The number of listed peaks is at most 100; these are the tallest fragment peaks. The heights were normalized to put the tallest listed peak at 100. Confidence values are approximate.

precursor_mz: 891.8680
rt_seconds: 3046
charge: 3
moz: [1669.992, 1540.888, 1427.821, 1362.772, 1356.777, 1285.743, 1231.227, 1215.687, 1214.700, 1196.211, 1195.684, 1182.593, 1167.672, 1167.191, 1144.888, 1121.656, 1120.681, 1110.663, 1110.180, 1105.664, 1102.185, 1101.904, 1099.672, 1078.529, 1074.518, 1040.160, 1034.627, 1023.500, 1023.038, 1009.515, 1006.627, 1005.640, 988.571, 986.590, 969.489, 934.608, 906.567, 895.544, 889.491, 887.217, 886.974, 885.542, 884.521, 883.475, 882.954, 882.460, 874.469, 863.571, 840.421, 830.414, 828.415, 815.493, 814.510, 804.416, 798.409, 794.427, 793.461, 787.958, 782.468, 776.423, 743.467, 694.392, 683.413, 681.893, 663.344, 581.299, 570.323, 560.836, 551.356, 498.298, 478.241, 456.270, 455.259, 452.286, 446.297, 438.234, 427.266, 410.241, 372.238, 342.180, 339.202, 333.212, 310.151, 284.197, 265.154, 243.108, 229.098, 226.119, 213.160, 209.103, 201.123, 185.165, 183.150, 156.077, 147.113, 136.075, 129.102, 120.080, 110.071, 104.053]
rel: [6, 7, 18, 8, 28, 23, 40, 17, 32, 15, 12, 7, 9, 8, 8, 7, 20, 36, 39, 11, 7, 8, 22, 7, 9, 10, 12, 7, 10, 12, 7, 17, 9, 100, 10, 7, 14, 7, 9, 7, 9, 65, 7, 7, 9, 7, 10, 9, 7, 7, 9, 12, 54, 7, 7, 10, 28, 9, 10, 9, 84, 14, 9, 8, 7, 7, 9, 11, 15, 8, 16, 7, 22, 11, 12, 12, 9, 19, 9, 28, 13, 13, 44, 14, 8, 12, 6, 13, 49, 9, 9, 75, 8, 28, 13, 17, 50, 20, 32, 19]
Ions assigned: y1-H2O = 129.102, y1 = 147.113, a2 = 185.165, internal TV = 201.123, b2 = 213.160, internal PQ = 226.119, internal AGN = 243.108, b3 = 284.197, y3 = 333.212, internal PQL = 339.202, y7 2+ = 372.238, a5 = 427.266, b5-NH3 = 438.234, y4 = 446.297, internal PQLL = 452.286, b5 = 455.259, internal PQLLV = 551.356, b7-NH3 = 663.344, y7 = 743.467, b8-NH3 = 776.423, b16 2+ = 787.958, b8 = 793.461, y8 = 814.510, y18 2+ = 884.521, y9 = 885.542, y10 = 986.590, b10-NH3 = 988.571, y11 = 1099.672, b23-H2O 2+ = 1105.664, y22 2+ = 1110.180, y23 2+ = 1167.191, y24 2+ = 1195.684, y12 = 1214.700, y25 2+ = 1231.227, y13 = 1285.743, y14 = 1356.777, y15 = 1427.821, y16 = 1540.888, b17-H2O = 1669.992
Peptide: VIAGNPQLLVKLAAADITAAPTVLSVK
Reliability: 0.99
Theoretical neutral mass: 2672.5840 Da; Share of listed intensity explained: 57%; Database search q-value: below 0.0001; Neutral mass: 2672.582 Da

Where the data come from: The sample derives from Akkermansia muciniphila ATCC BAA-835. Conditions of this sample: strain: MucT (ATCC BAA-835); material: cells; medium: basal medium; treatment: vehicle control; time: 21 h. For digestion, trypsin was used. Instrument: Orbitrap Exploris 480; fragmentation: HCD.